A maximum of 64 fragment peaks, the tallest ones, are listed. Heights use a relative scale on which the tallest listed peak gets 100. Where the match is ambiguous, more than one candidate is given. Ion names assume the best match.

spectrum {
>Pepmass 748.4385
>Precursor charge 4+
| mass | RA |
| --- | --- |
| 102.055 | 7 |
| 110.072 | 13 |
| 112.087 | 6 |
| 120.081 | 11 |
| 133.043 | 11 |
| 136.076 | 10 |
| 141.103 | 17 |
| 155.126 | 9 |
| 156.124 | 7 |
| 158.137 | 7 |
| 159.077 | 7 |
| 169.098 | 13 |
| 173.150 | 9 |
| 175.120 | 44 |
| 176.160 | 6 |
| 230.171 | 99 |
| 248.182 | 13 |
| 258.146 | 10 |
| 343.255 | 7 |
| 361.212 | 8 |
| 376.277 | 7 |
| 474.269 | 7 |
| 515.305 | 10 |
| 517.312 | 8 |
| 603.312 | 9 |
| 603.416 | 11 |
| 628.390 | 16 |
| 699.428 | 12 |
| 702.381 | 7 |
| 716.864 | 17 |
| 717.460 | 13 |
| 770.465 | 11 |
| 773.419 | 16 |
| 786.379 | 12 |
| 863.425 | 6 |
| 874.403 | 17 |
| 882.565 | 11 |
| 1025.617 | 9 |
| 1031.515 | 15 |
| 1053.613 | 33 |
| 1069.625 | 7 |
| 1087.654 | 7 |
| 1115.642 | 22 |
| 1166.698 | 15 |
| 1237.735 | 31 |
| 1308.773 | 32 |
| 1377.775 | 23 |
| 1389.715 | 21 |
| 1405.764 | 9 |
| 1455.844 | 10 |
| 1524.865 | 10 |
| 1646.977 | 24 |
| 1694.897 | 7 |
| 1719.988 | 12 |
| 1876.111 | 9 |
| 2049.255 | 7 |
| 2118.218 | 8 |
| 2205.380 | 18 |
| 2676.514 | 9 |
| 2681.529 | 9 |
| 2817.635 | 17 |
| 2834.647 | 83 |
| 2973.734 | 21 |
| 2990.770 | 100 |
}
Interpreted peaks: 230.17 [cleaved tag]; 175.12 [y(1)]; 1377.78 [a(7)]; 1115.64 [y(8)]; 2205.38 [y(13)]; 717.46 [y(4)]; 786.38 [b(4)]; 120.08 [imm(F)]; 136.08 [imm(Y)]; 1405.76 [b(7)]; 1876.11 [b(9)]; 361.21 [b(1)]; 102.06 [imm(E)]; 112.09 [imm(R-NH3)]
Suggested sequence: (tmt)-MYFDK(tmt)YVLK(tmt)PATEGK(tmt)QR (90%)
PTMs: a TMT 6/10/11-plex tag on the N-terminus, a TMT 6/10/11-plex tag on K5, a TMT 6/10/11-plex tag on K9 and a TMT 6/10/11-plex tag on K15 | Molecular formula: C127[13C]16H228N28[15N]4O34S | Calculated monoisotopic mass: 2989.7235 Da | Error: +0.5 ppm | Bonds covered: 6 of 16 | Protein: ATPase family AAA domain-containing protein 3A (ATAD3A, Q9NVI7) | Order not fixed by the main ion series: Y2-D4, K5-V7, L8-K9, P10-E13, G14-Q16

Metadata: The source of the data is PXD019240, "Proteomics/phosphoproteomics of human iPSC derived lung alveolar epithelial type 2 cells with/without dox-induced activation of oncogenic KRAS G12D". Organism of origin: Homo sapiens. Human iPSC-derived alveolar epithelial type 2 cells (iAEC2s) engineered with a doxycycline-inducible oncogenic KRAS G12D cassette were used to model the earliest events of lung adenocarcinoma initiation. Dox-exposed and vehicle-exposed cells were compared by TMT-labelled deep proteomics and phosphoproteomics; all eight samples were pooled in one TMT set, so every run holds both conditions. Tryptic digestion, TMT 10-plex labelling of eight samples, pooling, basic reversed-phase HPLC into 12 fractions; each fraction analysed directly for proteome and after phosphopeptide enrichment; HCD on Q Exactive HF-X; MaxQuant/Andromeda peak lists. The sample: strain: iPSC line with NKX2-1 GFP and SFTPC tdTomato reporters; material: iPSC-derived alveolar epithelial type 2 cells; genotype: doxycycline-inducible KRAS G12D in AAVS1; extract: whole proteome; tmt mix: doxycycline vs vehicle. The digestion used trypsin. Measurements were performed with Q Exactive HF-X as the instrument. Fragments with a clear isotope pattern were recalculated as singly charged ions.